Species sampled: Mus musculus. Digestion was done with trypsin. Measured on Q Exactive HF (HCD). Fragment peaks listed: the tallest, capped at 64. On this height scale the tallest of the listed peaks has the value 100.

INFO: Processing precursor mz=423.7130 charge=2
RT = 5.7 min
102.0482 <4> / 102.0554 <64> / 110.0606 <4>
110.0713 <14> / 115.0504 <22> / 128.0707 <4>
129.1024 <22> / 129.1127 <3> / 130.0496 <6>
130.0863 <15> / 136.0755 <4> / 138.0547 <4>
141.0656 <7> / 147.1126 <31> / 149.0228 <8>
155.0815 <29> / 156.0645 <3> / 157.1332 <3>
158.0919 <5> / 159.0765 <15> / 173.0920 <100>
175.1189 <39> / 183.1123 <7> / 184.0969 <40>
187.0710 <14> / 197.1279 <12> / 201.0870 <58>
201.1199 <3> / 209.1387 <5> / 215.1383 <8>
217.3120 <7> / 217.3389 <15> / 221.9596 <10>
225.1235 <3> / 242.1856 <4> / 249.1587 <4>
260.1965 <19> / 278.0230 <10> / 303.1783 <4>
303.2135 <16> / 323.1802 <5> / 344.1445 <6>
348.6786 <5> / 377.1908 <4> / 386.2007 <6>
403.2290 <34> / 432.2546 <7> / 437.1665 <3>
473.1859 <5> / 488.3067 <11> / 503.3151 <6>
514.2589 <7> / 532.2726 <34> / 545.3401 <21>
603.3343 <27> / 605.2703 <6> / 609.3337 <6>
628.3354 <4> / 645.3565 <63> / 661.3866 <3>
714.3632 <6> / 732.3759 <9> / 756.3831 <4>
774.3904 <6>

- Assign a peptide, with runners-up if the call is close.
  GGEDK(succ)LK - 99%

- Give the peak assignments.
  102.0554 -> Imm-E | 115.0504 -> b2 | 129.1024 -> y1-H2O | 130.0863 -> y1-NH3 | 147.1126 -> y1 | 242.1856 -> y2-H2O | 260.1965 -> y2 | 386.2007 -> y6-H2O++ | 488.3067 -> y3 | 603.3343 -> y4 | 714.3632 -> y5-H2O | 732.3759 -> y5

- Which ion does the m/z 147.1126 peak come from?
  That's y1 at m/z 147.1126, in other words the last residue (K), charge 1+.

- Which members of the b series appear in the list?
  b2.

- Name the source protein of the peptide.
  14-3-3 protein epsilon (Ywhae, P62259), residues 74 to 80.